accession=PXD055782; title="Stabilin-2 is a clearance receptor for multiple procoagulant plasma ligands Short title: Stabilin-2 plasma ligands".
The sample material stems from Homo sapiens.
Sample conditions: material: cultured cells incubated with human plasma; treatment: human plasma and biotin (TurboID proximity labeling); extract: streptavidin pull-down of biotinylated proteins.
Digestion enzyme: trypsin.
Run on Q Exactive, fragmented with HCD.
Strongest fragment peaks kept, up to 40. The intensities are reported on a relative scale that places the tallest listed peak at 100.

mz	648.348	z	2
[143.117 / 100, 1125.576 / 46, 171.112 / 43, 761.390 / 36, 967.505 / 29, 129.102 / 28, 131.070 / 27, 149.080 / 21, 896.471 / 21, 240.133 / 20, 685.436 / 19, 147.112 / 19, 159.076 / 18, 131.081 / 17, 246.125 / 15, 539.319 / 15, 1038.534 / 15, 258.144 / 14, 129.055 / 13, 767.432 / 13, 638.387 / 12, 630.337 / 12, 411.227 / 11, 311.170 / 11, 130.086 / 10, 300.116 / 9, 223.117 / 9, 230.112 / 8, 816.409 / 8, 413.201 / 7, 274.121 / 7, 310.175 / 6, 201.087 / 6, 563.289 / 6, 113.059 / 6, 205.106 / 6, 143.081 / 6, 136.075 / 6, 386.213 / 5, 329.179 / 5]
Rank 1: AVSAAEEVKTYK [99%]
Calculated mass: 1294.6769 Da | Intensity explained: 71% | Cleavages seen: 10 of 11 | Neutral mass: 1294.681 Da | Order not fixed by the main ion series: A1-V2
Marked peaks: 147.112 (y1); 310.175 (y2); 411.227 (y3); 539.319 (y4); 638.387 (y5); 767.432 (y6); 896.471 (y7); 967.505 (y8); 1038.534 (y9); 1125.576 (y10); 563.289 (y10^2); 171.112 (b2); 258.144 (b3); 329.179 (b4); 129.102 (y1-H2O); 130.086 (y1-NH3); 240.133 (b3-H2O); 311.170 (b4-H2O); 143.117 (a2); 131.081 (SA-CO internal); 143.081 (AA internal); 159.076 (SA internal); 201.087 (AE internal); 230.112 (SAA internal); 136.075 (imm Y)